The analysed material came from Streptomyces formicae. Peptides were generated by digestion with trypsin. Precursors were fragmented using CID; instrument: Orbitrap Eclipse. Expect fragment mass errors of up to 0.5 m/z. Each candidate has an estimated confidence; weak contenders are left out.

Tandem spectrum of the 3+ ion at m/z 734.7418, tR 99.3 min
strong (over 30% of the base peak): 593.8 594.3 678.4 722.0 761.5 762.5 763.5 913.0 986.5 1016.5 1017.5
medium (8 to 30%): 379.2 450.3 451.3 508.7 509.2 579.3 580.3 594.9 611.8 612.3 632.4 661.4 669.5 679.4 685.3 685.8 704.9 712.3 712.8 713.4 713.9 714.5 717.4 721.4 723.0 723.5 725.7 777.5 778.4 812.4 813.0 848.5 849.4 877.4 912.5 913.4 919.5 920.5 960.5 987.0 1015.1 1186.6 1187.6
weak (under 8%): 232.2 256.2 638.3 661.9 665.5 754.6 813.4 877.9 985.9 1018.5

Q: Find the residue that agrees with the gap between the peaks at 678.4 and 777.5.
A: Observed difference: 99.1. Matching residue: valine (V). Residue mass: 99.1.

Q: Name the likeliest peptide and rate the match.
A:
  (tmtpro)-EVVEPGTPGLAAVVEAFGR - 0.99

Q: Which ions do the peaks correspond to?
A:
761.5  b4+
594.3  y12++
762.5  b4+ 13C
678.4  y6+
1016.5  b7+
913.0  b16++
986.5  b17++
721.4  y15++
579.3  y5+
1186.6  y12+
777.5  y7+
848.5  y8+
450.3  y4+
713.4  b12++
632.4  b3+
379.2  y3+
919.5  y9+
812.4  b14++
679.4  y6+ 13C
920.5  y9+ 13C
849.4  y8+ 13C
580.3  y5+ 13C
778.4  y7+ 13C
232.2  y2+

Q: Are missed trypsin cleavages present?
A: No missed cleavages.

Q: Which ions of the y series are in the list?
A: y2, y3, y4, y5, y6, y7, y8, y9, y12 and y15.

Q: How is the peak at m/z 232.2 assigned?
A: The peak at m/z 232.2 comes from y2+, that is, the last 2 residues (GR), charge 1+.